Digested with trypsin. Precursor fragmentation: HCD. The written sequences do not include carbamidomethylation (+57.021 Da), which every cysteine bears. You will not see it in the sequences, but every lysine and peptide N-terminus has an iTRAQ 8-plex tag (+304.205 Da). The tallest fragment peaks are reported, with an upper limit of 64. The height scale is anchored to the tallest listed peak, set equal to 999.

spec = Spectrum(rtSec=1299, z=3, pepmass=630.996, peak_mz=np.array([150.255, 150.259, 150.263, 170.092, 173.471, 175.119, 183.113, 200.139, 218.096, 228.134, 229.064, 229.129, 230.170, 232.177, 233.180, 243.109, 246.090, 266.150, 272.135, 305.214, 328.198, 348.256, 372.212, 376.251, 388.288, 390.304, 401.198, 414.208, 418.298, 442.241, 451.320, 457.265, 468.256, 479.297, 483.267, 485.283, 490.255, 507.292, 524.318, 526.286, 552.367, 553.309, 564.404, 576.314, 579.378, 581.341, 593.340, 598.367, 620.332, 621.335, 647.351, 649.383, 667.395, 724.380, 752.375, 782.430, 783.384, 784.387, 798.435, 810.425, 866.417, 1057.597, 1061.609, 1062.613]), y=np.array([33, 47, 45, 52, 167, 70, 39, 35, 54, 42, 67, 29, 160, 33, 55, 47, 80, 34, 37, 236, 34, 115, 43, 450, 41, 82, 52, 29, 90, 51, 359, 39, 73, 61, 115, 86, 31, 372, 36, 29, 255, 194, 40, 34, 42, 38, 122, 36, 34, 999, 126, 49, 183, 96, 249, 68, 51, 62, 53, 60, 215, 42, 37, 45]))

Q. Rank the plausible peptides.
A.
* AMNMNLNMDTK	near certain

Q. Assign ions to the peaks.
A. {"internal NL-CO": 200.139, "internal MN-CO": 218.096, "internal NL": 228.134, "internal MN": 246.090, "cleaved tag": 305.214, "a1": 348.256, "b1": 376.251, "y1": 451.320, "a2": 479.297, "b2": 507.292, "y2": 552.367, "a3": 593.340, "b3": 621.335, "y3-H2O": 649.383, "y3": 667.395, "a4": 724.380, "b4": 752.375, "y4": 798.435, "b5": 866.417}

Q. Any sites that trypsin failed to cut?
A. No, none.

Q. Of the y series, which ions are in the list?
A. y1, y2, y3 and y4.